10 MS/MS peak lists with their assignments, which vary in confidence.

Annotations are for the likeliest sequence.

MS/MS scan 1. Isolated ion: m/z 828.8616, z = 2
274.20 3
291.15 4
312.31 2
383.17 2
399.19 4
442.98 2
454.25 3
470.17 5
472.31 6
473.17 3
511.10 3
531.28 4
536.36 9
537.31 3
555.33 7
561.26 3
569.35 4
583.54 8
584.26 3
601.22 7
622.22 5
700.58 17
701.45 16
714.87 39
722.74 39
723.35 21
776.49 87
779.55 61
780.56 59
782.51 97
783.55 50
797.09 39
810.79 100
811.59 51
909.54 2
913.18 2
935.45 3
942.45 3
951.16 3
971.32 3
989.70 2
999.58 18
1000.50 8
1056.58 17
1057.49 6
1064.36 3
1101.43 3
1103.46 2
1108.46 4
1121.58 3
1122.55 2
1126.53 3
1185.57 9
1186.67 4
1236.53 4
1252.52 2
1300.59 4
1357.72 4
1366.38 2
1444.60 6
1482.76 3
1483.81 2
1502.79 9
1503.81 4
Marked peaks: [(274.20, "y2"), (454.25, "b5-H2O"), (472.31, "b5"), (536.36, "y4"), (537.31, "y4 iso1"), (601.22, "b6"), (722.74, "y12++"), (779.55, "y13++"), (935.45, "b9"), (999.58, "y7"), (1000.50, "y7 iso1"), (1056.58, "y8"), (1057.49, "y8 iso1"), (1103.46, "b10-H2O"), (1121.58, "b10"), (1122.55, "b10 iso1"), (1185.57, "y9"), (1186.67, "y9 iso1"), (1236.53, "b11"), (1300.59, "y10"), (1357.72, "y11"), (1444.60, "y12"), (1482.76, "b13"), (1483.81, "b13 iso1")]
Potential peptides:
1. VLSGDEGYNE[+57.0215]DM[+15.9949]VR, 0.45
2. something else, 0.55

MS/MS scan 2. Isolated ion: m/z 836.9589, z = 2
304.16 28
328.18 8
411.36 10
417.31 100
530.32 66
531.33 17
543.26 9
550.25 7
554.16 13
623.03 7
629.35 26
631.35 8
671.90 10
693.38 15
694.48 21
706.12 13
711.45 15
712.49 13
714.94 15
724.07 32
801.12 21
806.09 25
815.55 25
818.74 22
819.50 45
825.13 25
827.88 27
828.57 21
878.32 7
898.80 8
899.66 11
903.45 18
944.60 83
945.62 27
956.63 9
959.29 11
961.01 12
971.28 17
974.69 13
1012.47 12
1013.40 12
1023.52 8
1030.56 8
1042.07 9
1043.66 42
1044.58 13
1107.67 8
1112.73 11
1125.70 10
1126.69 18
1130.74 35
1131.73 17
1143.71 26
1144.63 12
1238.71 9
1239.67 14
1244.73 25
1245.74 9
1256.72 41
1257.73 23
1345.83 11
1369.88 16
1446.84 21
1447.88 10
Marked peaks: [(304.16, "y2"), (328.18, "b3"), (411.36, "b4-H2O"), (417.31, "y3"), (530.32, "y4"), (531.33, "y4 iso1"), (543.26, "b5"), (623.03, "y10++"), (629.35, "y5"), (711.45, "b7-H2O"), (724.07, "y12++"), (815.55, "y6"), (944.60, "y7"), (945.62, "y7 iso1"), (1043.66, "y8"), (1125.70, "b10-H2O"), (1126.69, "b10-NH3"), (1130.74, "y9"), (1131.73, "y9 iso1"), (1143.71, "b10"), (1144.63, "b10 iso1"), (1238.71, "b11-H2O"), (1239.67, "b11-NH3"), (1244.73, "y10"), (1245.74, "y10 iso1"), (1256.72, "b11"), (1257.73, "b11 iso1"), (1345.83, "y11"), (1369.88, "b12"), (1446.84, "y12"), (1447.88, "y12 iso1")]
Potential peptides:
1. LITTNSVEE[+57.0215]VILER, 0.70
2. LITTNSVE[+57.0215]EVILER, 0.05
3. something else, 0.25
The peaks do not settle the modification site.

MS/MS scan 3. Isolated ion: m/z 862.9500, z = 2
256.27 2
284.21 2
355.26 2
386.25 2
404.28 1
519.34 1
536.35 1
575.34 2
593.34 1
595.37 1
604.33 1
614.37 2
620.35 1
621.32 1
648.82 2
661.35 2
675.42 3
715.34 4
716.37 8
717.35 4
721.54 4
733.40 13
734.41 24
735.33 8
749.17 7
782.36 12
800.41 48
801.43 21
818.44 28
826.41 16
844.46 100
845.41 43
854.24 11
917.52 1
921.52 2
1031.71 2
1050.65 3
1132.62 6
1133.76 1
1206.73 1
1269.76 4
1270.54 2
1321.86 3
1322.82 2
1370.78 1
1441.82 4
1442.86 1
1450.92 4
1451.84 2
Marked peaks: [(404.28, "y3"), (519.34, "y4"), (675.42, "y5"), (721.54, "y12++"), (854.24, "p-H2O++"), (1050.65, "b9"), (1132.62, "y9"), (1133.76, "y9 iso1"), (1206.73, "b10"), (1269.76, "y10"), (1321.86, "b11"), (1322.82, "b11 iso1"), (1441.82, "y12"), (1442.86, "y12 iso1"), (1450.92, "b12"), (1451.84, "b12 iso1")]
Potential peptides:
1. [+57.0215]-LIATHTNLERDEQK, 0.40
2. something else, 0.60

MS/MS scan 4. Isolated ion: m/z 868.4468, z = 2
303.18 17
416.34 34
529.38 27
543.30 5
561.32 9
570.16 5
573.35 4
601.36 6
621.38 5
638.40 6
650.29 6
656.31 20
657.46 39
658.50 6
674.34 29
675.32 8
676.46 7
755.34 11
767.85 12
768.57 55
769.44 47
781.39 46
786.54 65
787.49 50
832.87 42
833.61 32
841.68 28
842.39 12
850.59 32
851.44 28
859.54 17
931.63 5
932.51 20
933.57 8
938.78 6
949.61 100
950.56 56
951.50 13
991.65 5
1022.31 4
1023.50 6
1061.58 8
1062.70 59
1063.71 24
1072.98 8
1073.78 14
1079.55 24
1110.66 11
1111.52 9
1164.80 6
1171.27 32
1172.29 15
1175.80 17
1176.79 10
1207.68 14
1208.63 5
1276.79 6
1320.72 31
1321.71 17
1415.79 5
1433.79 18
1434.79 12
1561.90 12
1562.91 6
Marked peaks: [(303.18, "y2"), (416.34, "y3"), (529.38, "y4"), (543.30, "b5-H2O"), (561.32, "b5"), (656.31, "b6-H2O"), (657.46, "y5"), (658.50, "y5 iso1"), (674.34, "b6"), (675.32, "b6 iso1"), (786.54, "y6"), (832.87, "y13++"), (859.54, "p-H2O++"), (931.63, "y7-H2O"), (932.51, "b8-H2O or y7-NH3"), (949.61, "y7"), (1061.58, "b9-H2O"), (1062.70, "y8"), (1063.71, "y8 iso1"), (1079.55, "b9"), (1175.80, "y9"), (1176.79, "y9 iso1"), (1207.68, "b10"), (1208.63, "b10 iso1"), (1276.79, "y10"), (1320.72, "b11"), (1321.71, "b11 iso1"), (1415.79, "b12-H2O"), (1433.79, "b12"), (1434.79, "b12 iso1"), (1561.90, "b13"), (1562.91, "b13 iso1")]
Potential peptides:
1. ADTD[+57.0215]TLLYEQIIQR, 0.35
2. AD[+57.0215]TDTLLYEQIIQR, 0.30
3. [+57.0215]-ADTDTLLYEQIIQR, 0.10
4. something else, 0.25
The peaks do not settle the modification site.

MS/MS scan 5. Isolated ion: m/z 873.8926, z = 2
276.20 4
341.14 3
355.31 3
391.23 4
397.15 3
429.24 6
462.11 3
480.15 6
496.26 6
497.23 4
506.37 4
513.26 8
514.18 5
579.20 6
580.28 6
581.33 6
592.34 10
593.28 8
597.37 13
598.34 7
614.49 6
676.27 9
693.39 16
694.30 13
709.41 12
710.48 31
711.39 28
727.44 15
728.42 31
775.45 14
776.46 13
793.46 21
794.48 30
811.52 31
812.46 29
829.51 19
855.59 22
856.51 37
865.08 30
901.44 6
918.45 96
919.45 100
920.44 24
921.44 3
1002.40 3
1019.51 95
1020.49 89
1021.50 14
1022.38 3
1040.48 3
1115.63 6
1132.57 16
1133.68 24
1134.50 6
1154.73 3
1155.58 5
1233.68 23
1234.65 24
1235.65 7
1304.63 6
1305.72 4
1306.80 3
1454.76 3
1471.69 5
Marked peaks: [(276.20, "y2"), (391.23, "y3"), (496.26, "b5-H2O"), (592.34, "y5"), (597.37, "b6-H2O"), (728.42, "b7"), (811.52, "b8-H2O"), (829.51, "b8"), (865.08, "p-H2O++"), (901.44, "y8-NH3"), (918.45, "y8"), (1002.40, "y9-NH3"), (1019.51, "y9"), (1040.48, "b10"), (1115.63, "y10-NH3"), (1132.57, "y10"), (1155.58, "b11"), (1233.68, "y11"), (1304.63, "y12"), (1305.72, "y12 iso1"), (1454.76, "b14-NH3"), (1471.69, "b14")]
Potential peptides:
1. VN[+0.9840]NNATLTPNDSNDEK, 0.60
2. VNN[+0.9840]NATLTPNDSNDEK, 0.35
The peaks do not settle the modification site.

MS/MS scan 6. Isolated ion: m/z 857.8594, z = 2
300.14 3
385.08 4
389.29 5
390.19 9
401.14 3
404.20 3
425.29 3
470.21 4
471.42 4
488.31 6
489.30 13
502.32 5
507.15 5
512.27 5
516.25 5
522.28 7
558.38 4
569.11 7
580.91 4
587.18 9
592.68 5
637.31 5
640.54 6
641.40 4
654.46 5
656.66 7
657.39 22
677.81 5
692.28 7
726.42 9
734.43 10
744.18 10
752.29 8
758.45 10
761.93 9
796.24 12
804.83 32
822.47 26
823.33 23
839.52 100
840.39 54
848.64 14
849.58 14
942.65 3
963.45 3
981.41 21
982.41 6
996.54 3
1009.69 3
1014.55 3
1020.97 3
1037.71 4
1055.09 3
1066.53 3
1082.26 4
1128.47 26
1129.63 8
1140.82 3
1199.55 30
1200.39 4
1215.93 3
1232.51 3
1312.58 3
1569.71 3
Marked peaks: [(385.08, "b4-H2O"), (488.31, "a5"), (516.25, "b5"), (522.28, "y4"), (569.11, "b6-H2O"), (587.18, "b6"), (637.31, "y5"), (734.43, "b7 or y6-H2O"), (752.29, "y6"), (822.47, "y14++"), (981.41, "y8"), (982.41, "y8 iso1"), (1128.47, "y9"), (1129.63, "y9 iso1"), (1199.55, "y10"), (1200.39, "y10 iso1")]
Potential peptides:
1. ADTDLAM[+15.9949]NDDDFLS[+27.9949]K, 0.85
2. something else, 0.15

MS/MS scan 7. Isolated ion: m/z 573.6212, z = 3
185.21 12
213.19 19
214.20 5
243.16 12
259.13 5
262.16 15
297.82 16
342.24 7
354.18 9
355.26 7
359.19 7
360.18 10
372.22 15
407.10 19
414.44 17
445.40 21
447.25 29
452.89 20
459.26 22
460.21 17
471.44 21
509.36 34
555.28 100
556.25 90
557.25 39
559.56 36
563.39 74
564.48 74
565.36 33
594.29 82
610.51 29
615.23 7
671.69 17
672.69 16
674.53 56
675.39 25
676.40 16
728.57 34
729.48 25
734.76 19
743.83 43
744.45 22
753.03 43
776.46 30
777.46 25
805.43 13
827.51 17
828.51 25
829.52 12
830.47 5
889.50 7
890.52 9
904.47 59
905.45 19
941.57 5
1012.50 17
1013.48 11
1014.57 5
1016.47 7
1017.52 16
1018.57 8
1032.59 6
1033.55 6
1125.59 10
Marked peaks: [(259.13, "b2"), (297.82, "y5++"), (342.24, "y3-H2O"), (354.18, "b3-H2O or y6++"), (360.18, "y3"), (372.22, "b3"), (447.25, "y4"), (563.39, "b9++"), (594.29, "y5"), (610.51, "y10++"), (615.23, "b5"), (674.53, "y11++"), (728.57, "b12-H2O++"), (744.45, "b6-H2O"), (1012.50, "b8"), (1013.48, "b8 iso1"), (1125.59, "b9")]
Potential peptides:
1. [+27.9949]-ETLQDFHLIFSNAR, 0.60
2. ET[+27.9949]LQDFHLIFSNAR, 0.20
3. something else, 0.20
The peaks do not settle the modification site.

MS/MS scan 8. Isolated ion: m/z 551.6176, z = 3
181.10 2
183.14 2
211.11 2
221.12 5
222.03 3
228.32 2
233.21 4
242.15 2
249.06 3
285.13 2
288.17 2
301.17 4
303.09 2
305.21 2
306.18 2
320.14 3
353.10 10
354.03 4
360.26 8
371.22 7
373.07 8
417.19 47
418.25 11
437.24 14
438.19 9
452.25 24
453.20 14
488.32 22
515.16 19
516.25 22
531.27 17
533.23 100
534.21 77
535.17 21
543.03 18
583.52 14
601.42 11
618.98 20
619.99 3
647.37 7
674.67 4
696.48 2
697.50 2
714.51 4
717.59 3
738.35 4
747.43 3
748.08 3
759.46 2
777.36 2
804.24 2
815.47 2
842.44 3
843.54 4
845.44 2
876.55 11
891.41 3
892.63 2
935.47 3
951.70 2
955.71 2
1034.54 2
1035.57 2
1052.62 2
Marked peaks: none
Potential peptides: unassigned

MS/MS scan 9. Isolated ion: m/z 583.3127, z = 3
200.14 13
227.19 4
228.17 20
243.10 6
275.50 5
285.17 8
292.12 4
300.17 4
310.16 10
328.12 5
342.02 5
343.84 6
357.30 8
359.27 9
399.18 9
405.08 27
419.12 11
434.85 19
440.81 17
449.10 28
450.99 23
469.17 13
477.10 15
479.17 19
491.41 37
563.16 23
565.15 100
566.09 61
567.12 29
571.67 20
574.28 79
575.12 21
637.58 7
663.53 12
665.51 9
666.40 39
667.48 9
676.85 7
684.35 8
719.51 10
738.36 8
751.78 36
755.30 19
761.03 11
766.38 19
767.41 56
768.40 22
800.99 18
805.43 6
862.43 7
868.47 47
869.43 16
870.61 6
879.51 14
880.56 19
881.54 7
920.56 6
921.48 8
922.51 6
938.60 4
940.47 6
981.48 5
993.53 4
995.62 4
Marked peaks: [(200.14, "a2"), (228.17, "b2"), (292.12, "y2-H2O"), (310.16, "y2"), (434.85, "b8++"), (440.81, "y7++"), (491.41, "b9++"), (663.53, "b12++"), (666.40, "y5"), (667.48, "y5 iso1"), (684.35, "b6"), (738.36, "b7-NH3"), (755.30, "b7"), (761.03, "y13++"), (767.41, "y6"), (768.40, "y6 iso1"), (862.43, "y7-H2O"), (868.47, "b8"), (869.43, "b8 iso1"), (880.56, "y7"), (881.54, "y7 iso1"), (981.48, "b9"), (993.53, "y8")]
Potential peptides:
1. NINVQDALLTN[+0.9840]QLYK, 0.60
2. NINVQDALLTNQ[+0.9840]LYK, 0.40
The peaks do not settle the modification site.

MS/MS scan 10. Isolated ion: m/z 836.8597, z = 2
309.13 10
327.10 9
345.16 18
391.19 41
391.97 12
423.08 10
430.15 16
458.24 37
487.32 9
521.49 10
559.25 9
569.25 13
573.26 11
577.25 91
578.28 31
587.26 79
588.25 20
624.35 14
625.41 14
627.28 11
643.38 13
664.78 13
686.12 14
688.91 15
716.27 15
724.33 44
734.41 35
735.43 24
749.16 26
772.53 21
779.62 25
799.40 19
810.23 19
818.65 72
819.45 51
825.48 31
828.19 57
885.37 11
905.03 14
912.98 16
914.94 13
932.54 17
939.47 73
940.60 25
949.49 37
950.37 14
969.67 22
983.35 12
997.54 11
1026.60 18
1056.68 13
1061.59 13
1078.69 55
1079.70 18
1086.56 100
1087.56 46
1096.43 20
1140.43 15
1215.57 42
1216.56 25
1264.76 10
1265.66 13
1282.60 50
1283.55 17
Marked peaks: [(327.10, "b3-H2O"), (345.16, "b3"), (391.19, "y3"), (430.15, "a4"), (458.24, "b4"), (559.25, "a5"), (569.25, "b5-H2O"), (577.25, "y4"), (578.28, "y4 iso1"), (587.26, "b5"), (588.25, "b5 iso1"), (716.27, "b6-H2O"), (724.33, "y5"), (734.41, "b6"), (825.48, "y6"), (828.19, "p-H2O++"), (939.47, "y7"), (940.60, "y7 iso1"), (949.49, "b8"), (950.37, "b8 iso1"), (1086.56, "y8"), (1087.56, "y8 iso1"), (1096.43, "b9"), (1215.57, "y9"), (1216.56, "y9 iso1"), (1265.66, "b10-NH3"), (1282.60, "b10"), (1283.55, "b10 iso1")]
Potential peptides:
1. [+27.9949]-NSDLEFNTFWDEK, 0.65
2. NS[+27.9949]DLEFNTFWDEK, 0.25
The peaks do not settle the modification site.

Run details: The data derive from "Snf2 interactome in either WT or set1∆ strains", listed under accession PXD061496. Species of origin: Saccharomyces cerevisiae. Enzyme: trypsin. Acquisition instrument: Orbitrap Fusion. Low-resolution MS/MS; allow 0.5 m/z on fragment masses.